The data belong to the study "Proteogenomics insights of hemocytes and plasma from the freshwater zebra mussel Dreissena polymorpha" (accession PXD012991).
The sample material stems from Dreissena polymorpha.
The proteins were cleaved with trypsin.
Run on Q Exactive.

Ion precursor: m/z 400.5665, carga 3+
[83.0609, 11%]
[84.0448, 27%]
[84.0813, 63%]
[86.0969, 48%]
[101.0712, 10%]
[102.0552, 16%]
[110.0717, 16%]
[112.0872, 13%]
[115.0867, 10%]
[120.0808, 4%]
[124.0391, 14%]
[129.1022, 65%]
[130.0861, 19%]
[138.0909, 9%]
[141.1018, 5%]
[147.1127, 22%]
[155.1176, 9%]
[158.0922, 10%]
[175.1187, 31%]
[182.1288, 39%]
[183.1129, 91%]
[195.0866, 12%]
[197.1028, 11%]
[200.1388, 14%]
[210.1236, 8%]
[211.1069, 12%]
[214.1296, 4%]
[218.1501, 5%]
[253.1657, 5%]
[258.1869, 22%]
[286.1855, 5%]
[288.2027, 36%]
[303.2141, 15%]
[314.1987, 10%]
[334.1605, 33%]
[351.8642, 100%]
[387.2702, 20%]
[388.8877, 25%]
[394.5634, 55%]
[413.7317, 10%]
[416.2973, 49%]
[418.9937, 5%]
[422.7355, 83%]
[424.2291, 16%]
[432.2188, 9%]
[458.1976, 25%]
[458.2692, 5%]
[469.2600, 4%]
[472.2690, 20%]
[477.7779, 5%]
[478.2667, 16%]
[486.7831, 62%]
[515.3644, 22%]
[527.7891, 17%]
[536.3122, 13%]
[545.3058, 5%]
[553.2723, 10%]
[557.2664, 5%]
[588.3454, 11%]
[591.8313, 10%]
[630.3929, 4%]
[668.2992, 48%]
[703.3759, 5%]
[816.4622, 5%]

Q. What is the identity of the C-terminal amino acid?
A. Lysine, symbol K.

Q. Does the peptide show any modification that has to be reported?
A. No modification to report.

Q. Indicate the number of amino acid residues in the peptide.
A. 10 residues.

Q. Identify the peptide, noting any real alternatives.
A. QVGREDVIRK (prob. 0.99)

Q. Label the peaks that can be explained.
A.
147.1127,y1
303.2141,y2
416.2973,y3
515.3644,y4
258.1869,y4 2+
630.3929,y5
458.2692,y7 2+
486.7831,y8 2+
536.3122,y9 2+
129.1022,y1-H2O
130.0861,y1-NH3
286.1855,y2-NH3
477.7779,y8-H2O 2+
478.2667,y8-NH3 2+
210.1236,b2-H2O
211.1069,b2-NH3
424.2291,b4-NH3
553.2723,b5-NH3
668.2992,b6-NH3
334.1605,b6-H2O 2+
101.0712,a1
200.1388,a2
394.5634,precursor-H2O 3+
458.1976,internal GRED
84.0448,imm. E-H2O
84.0813,imm. K-NH3
86.0969,imm. L/I
102.0552,imm. E
112.0872,imm. R-NH3

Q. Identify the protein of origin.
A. Ankyrin (DPMN_032705, A0A9D4RI74), residues 579 to 588.